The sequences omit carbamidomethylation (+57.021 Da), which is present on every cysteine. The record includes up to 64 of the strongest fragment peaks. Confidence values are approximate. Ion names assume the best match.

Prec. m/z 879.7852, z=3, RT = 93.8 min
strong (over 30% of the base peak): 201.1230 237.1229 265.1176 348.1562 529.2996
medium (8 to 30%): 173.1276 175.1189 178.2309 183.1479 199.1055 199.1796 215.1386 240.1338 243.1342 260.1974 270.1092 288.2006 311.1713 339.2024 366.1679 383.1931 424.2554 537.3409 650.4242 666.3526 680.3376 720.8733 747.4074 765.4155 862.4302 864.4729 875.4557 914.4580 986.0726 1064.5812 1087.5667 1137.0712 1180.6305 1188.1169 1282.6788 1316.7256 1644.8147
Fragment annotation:
260.1974 y2 +LK
529.2996 y5 +PGD
666.3526 y6 +H
765.4155 y7 +V
1064.5812 y10 +AEV
1282.6788 y12 +FA
265.1176 b2 +TY
366.1679 b3 +T
1644.8147 b14
747.4074 y7-H2O
875.4557 y16-H2O++
348.1562 b3-H2O
237.1229 a2
173.1276 internal-TV-CO
201.1230 internal-TV
215.1386 internal-LE-CO
243.1342 internal-LE
270.1092 internal-PGD
383.1931 internal-PGDL
Peptide candidates:
#1 TYTVYLELEKDFAAEVVHPGDLK [90%]
Modifications: none
Formula: C122H185N27O38
Calculated mass: 2636.3374 Da
Error: -1.4 ppm
Intensity explained: 59%
Bond coverage: 9 of 22
Taxon: Mus musculus
Precursor neutral mass: 2636.334 Da
Residues whose order the peaks leave open: T1-Y2, V4-D11, F12-A13, E15-V16, P19-D21, L22-K23

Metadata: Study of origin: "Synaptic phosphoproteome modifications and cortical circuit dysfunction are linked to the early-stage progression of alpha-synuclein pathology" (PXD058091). The material is from Mus musculus. Experimental condition: strain: C57; material: sensorimotor cortex homogenate; treatment: alpha-synuclein preformed fibrils; time: 3 months post-injection; extract: phosphopeptide enrichment (PolyMAC). Digestion was done with trypsin. Mass spectrometer: Orbitrap Fusion Lumos. Fragmentation method: HCD.